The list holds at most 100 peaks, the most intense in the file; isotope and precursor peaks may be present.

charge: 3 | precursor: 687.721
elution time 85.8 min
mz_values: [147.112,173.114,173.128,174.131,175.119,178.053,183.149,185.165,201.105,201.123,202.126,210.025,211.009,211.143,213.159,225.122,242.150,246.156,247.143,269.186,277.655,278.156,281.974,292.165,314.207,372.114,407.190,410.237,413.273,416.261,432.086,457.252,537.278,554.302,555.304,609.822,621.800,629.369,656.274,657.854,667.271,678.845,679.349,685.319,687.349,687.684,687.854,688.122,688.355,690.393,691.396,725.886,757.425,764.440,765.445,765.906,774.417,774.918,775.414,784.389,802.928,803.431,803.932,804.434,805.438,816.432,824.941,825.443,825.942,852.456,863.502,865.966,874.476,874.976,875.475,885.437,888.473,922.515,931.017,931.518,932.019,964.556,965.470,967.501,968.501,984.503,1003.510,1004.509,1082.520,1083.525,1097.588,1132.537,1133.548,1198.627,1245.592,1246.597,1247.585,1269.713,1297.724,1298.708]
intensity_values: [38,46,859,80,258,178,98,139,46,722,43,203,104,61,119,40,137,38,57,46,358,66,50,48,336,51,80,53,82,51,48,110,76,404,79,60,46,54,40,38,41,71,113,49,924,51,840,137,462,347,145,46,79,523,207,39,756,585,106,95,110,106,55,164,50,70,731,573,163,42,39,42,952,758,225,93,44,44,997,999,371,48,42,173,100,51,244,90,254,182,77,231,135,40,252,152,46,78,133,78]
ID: TVIVTPSQRDTVPLPPGGAR
Reliability: secure
Modifications: none
Molecular formula: C90H153N27O28
Bond coverage: 12 of 19
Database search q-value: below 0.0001
From protein: Phosphoenolpyruvate carboxykinase [GTP], mitochondrial (PCK2, Q16822)
Protein positions: 109-128
Protein's organism: Homo sapiens
Neutral mass: 2060.141 Da
Order not shown by the fragments: T1-V2, S7-D10, P13-L14, P16-G18
Peaks accounted for:
- a2, 173.128
- a2 iso1, 174.131
- y1, 175.119
- int PL-CO, 183.149
- int VI-CO, 185.165
- b2, 201.123
- b2 iso1, 202.126
- int PL, 211.143
- int VI, 213.159
- y2, 246.156
- y6++, 277.655
- y6++ iso1, 278.156
- b3, 314.207
- b4, 413.273
- y5, 457.252
- y6-NH3, 537.278
- y6, 554.302
- y6 iso1, 555.304
- y14++, 725.886
- y8, 764.440
- y8 iso1, 765.445
- y15-NH3++, 765.906
- y15++, 774.417
- y15++ iso1, 774.918
- y15++ iso2, 775.414
- y16-NH3++, 816.432
- y16++, 824.941
- y16++ iso1, 825.443
- y16++ iso2, 825.942
- y9, 863.502
- y17-NH3++, 865.966
- y17++, 874.476
- y17++ iso1, 874.976
- y17++ iso2, 875.475
- y18-NH3++, 922.515
- y18++, 931.017
- y18++ iso1, 931.518
- y18++ iso2, 932.019
- y10, 964.556
- b10, 1097.588
- b11, 1198.627
- a12, 1269.713
- b12, 1297.724

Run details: The study covers Homo sapiens and Mus musculus. Peptides were generated by digestion with trypsin. Analysis was carried out on Q Exactive.